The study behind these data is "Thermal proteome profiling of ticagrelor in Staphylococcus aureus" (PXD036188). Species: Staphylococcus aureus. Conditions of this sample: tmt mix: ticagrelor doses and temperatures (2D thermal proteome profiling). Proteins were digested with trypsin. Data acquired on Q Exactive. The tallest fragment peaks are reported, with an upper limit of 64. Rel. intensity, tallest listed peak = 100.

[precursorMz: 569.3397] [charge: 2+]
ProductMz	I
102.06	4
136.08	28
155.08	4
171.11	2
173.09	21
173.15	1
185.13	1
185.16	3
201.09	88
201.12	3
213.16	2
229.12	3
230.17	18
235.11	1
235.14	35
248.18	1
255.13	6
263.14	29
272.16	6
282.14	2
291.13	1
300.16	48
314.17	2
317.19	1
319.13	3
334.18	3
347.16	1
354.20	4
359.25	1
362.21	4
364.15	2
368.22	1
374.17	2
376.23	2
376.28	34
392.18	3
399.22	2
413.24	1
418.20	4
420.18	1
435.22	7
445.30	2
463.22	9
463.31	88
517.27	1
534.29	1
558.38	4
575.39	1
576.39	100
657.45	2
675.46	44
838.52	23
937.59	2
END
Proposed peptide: AEVYVLSK(+229.16), probability 0.99
Mods: a TMT 6/10/11-plex tag on K8
Elemental formula: C50[13C]4H89N10[15N]O15
Monoisotopic mass: 1136.6644 Da
Error: +0.4 ppm
Share of listed intensity explained: 93%
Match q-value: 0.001
Species: Staphylococcus aureus
Peak labels:
102.06 → immonium E
136.08 → immonium Y
173.09 → a2
185.16 → internal VL-CO
201.09 → b2
201.12 → internal LS
213.16 → internal VL
229.12 → internal EV
230.17 → cleaved tag
235.14 → internal VY-CO
263.14 → internal VY
272.16 → a3
282.14 → b3-H2O
300.16 → b3
359.25 → y1-NH3
362.21 → internal VYV
374.17 → internal EVY-H2O
376.23 → internal YVL
376.28 → y1
392.18 → internal EVY
435.22 → a4
445.30 → y2-H2O
463.22 → b4
463.31 → y2
558.38 → y3-H2O
576.39 → y3
657.45 → y4-H2O
675.46 → y4
838.52 → y5
937.59 → y6